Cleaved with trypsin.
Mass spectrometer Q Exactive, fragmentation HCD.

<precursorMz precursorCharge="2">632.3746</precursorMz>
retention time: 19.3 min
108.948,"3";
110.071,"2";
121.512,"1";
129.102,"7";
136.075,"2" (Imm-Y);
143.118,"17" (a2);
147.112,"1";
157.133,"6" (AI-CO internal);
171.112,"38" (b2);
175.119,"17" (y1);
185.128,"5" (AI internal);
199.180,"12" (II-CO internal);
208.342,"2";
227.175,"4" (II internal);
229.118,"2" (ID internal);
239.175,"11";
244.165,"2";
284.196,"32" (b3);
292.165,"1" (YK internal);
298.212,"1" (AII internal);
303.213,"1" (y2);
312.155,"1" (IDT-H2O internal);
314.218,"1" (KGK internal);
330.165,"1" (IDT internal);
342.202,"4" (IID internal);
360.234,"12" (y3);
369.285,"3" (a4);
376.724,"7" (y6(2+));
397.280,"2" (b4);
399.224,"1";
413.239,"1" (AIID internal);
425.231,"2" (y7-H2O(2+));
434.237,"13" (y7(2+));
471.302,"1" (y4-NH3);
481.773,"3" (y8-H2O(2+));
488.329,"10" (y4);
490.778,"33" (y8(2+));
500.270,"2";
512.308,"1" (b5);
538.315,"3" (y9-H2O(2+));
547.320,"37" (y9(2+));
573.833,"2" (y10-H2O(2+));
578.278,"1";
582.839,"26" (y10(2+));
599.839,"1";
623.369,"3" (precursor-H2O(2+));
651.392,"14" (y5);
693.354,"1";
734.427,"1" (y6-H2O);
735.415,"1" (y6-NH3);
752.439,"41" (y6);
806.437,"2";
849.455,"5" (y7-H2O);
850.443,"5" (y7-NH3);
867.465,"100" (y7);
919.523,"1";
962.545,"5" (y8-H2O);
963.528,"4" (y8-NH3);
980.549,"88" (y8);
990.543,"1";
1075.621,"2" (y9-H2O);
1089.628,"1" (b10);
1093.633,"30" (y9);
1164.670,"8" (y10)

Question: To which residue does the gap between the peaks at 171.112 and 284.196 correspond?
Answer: The spacing of 113.084 matches leucine or isoleucine (L/I), whose residue mass is 113.084.

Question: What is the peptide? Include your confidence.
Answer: VAIIDTYKGKR
ID confidence: very high